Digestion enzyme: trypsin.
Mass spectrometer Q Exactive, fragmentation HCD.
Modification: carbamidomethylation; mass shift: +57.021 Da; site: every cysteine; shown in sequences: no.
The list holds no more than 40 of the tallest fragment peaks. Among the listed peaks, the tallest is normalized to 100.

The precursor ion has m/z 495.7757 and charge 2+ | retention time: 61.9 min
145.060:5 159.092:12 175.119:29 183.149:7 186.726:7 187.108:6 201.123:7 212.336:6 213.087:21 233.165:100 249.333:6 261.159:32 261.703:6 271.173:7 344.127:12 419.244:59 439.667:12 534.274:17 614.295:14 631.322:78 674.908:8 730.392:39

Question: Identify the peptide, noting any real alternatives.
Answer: FIVPDMLR (secure)

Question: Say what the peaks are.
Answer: 175.12 is y1, 213.09 is internal PD, 233.17 is a2, 261.16 is b2, 271.17 is y2-NH3, 344.13 is internal PDM, 419.24 is y3, 534.27 is y4, 614.30 is y5-NH3, 631.32 is y5, 730.39 is y6

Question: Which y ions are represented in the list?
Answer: y1, y3, y4, y5 and y6.

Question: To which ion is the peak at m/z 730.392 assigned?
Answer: At m/z 730.392 the ion is y6, which denotes the last 6 residues (VPDMLR), charge 1+.

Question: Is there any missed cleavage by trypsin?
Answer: No site was missed.

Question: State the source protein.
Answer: Small nuclear ribonucleoprotein Sm D3 (MMYC01_205114, A0A175W5U8), residues 73 to 80.